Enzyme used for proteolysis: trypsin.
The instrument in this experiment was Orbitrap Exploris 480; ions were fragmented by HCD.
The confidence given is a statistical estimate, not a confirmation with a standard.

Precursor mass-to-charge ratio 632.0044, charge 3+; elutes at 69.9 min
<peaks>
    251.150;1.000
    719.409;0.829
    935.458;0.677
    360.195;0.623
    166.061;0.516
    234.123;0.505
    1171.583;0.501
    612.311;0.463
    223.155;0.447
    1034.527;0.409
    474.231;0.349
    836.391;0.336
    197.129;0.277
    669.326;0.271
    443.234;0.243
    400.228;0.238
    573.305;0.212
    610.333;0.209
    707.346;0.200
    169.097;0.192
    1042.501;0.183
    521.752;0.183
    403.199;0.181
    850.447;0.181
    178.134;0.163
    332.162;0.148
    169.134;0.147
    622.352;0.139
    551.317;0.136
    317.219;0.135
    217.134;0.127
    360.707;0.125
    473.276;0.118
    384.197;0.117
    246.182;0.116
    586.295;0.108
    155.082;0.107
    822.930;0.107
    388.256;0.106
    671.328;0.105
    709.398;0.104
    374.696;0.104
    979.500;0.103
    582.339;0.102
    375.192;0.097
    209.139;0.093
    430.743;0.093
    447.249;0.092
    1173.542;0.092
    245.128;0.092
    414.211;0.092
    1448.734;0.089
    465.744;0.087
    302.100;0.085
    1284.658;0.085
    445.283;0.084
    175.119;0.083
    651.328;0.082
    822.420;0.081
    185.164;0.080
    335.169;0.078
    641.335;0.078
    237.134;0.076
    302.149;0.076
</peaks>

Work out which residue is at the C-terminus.
Arginine, written R.

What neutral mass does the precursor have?
By the relation M = (m/z − 1.00728) × 3, M is 1892.991 Da.

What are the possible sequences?
LHPVYIHVVEGYTGGPR
Match confidence: 99%
Competing matches: nothing close

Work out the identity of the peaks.
y1 = 175.119; a2 = 223.155; b2 = 251.150; internal YIH = 414.211; b7(2+) = 430.743; internal PVYI = 473.276; a5 = 582.339; y11(2+) = 586.295; b5 = 610.333; y7 = 707.346; internal PVYIHV = 709.398; y8 = 836.391; y9 = 935.458; y10 = 1034.527; y11 = 1171.583; y12 = 1284.658